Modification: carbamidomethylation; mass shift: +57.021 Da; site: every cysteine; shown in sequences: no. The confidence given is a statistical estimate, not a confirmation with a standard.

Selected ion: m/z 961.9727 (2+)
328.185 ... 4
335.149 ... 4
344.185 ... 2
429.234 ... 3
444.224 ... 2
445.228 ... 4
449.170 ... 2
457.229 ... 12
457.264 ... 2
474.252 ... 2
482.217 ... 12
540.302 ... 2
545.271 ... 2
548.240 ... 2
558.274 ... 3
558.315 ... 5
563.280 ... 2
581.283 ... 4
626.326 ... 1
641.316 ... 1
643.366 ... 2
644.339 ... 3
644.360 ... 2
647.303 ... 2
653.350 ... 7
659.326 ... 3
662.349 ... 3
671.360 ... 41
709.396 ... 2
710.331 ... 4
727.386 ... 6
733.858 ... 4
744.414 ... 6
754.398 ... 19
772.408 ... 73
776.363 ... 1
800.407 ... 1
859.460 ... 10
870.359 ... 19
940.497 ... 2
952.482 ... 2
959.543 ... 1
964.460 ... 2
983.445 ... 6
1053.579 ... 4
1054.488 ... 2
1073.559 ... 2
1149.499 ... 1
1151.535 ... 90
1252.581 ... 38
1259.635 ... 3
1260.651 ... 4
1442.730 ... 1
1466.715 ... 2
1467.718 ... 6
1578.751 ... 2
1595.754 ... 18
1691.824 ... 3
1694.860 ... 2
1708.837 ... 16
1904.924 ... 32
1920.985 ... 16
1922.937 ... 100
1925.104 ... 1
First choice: DVIEK(hib)TPALCEVFCR (probable)
Chemical formula: C83H135N21O27S2
Monoisotopic mass: 1921.9278 Da
Precursor mass error: +1.6 ppm
Protein's organism: Mus musculus
Precursor neutral mass: 1921.931 Da
Order not fixed by the main ion series: D1-V2, C14-R15
Identified fragments: 335.149: y2+ +CR, 482.217: y3+ +F, 581.283: y4+ +V, 710.331: y5+ +E, 870.359: y6+ +C, 983.445: y7+ +L, 1054.488: y8+ +A, 1151.535: y9+ +P, 1252.581: y10+ +T, 1466.715: y11+ +K(hib), 733.858: y11++, 1595.754: y12+ +E, 1708.837: y13+ +I, 328.185: b3+ +DVI, 457.229: b4+ +E, 671.360: b5+ +K(hib), 772.408: b6+ +T, 940.497: b8+ +PA, 1053.579: b9+ +L, 563.280: y4-H2O+, 1691.824: y13-NH3+, 653.350: b5-H2O+, 754.398: b6-H2O+, 429.234: a4+, 643.366: a5+, 744.414: a6+, 1922.937: parent+, 445.228: int(EK(hib)T), 457.264: int(IEK(hib)), 558.315: int(IEK(hib)T)

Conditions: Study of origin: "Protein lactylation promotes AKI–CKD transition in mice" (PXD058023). Origin (species): Mus musculus. Experimental condition: material: kidney. Peptides were generated by digestion with trypsin. Mass spectrometer: timsTOF Pro. These are deconvoluted peaks, so an ion of higher charge, the precursor included, can appear at its 1+ m/z.